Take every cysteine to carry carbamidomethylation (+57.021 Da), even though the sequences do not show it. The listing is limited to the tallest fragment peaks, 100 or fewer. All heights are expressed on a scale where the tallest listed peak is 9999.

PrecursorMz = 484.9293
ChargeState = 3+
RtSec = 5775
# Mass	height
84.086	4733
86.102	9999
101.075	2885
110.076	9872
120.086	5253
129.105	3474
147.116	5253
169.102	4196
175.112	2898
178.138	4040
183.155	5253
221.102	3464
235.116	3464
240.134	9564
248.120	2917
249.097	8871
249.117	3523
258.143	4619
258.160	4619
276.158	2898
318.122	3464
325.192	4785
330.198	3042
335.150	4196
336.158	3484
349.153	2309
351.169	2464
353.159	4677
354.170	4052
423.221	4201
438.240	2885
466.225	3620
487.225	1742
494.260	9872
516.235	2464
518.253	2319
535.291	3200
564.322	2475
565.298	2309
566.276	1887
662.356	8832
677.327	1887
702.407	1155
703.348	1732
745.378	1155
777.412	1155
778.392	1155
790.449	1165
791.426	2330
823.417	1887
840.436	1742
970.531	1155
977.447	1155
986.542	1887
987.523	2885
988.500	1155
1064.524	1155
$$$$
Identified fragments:
- 276.158: y2 +EK
- 423.221: y3 +F
- 494.260: y4 +A
- 565.298: y5 +A
- 662.356: y6 +P
- 987.523: y9 +PLD
- 258.143: y2-H2O
Call: LSQHPLDPAAFEK (confidence 65%); or LSQHPLNPAAFEK via the M+1 peak (confidence 25%)
The fragments do not clearly separate these candidates.

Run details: Sample conditions: organism: Helicobacter pylori. Proteins were digested with trypsin.